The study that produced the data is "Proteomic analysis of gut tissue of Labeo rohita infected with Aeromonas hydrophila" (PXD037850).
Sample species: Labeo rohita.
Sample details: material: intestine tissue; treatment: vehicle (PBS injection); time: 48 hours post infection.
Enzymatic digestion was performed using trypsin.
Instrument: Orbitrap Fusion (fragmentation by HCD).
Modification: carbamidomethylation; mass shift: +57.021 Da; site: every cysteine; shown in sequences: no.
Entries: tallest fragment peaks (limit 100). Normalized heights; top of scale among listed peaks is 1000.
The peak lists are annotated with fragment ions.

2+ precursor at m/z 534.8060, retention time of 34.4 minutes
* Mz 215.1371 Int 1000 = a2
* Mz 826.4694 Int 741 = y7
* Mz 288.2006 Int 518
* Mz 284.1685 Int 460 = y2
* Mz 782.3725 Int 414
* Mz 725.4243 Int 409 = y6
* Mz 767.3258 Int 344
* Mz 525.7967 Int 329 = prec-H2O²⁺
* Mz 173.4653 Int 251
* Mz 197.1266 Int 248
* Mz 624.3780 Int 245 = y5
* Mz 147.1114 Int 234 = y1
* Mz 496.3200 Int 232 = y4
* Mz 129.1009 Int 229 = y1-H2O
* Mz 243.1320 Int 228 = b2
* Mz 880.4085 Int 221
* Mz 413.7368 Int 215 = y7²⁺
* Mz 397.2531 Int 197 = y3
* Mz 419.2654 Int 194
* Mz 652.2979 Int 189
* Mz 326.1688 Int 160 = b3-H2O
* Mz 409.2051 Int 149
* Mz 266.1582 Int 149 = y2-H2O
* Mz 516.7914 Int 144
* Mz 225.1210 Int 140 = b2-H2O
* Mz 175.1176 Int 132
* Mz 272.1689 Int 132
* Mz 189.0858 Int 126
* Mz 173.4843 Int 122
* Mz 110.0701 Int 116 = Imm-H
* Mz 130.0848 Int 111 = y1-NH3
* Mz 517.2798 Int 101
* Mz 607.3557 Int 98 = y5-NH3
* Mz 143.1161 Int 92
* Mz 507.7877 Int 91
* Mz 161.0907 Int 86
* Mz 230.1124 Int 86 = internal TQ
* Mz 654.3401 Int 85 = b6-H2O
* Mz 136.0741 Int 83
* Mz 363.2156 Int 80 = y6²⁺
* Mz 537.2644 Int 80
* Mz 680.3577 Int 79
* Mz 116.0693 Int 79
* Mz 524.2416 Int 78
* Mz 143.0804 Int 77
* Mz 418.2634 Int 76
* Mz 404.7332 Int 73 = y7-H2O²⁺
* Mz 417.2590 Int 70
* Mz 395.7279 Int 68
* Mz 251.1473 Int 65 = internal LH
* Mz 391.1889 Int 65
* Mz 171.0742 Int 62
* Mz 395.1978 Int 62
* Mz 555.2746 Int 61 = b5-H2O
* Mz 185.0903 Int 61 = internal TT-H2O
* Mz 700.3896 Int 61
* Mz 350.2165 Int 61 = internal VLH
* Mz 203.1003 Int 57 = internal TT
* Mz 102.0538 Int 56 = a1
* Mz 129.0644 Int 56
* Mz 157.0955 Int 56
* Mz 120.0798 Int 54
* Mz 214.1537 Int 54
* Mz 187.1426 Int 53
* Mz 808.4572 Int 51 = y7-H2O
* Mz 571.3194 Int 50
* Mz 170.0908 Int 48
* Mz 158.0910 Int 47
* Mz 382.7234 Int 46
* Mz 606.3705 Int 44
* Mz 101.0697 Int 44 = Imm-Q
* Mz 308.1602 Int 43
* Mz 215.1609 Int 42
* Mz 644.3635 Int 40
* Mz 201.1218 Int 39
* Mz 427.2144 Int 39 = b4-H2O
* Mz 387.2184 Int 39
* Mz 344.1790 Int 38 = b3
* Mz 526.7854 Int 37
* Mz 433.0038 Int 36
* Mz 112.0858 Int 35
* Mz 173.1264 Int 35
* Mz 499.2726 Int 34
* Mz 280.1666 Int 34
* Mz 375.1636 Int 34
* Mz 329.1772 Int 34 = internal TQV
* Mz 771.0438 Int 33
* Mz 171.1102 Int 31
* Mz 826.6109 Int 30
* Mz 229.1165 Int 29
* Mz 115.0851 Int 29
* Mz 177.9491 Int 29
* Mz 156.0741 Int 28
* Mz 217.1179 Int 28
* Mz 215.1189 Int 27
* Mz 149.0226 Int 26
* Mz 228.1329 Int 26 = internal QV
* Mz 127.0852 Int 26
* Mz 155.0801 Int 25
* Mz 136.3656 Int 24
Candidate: ELTTQVLHK
Conf.: secure
Alternatives: none
Modified residues: none; Mass error: -0.1 ppm; Matched intensity: 52%; Taxon: Labeo rohita; Order taken from the database: E1-L2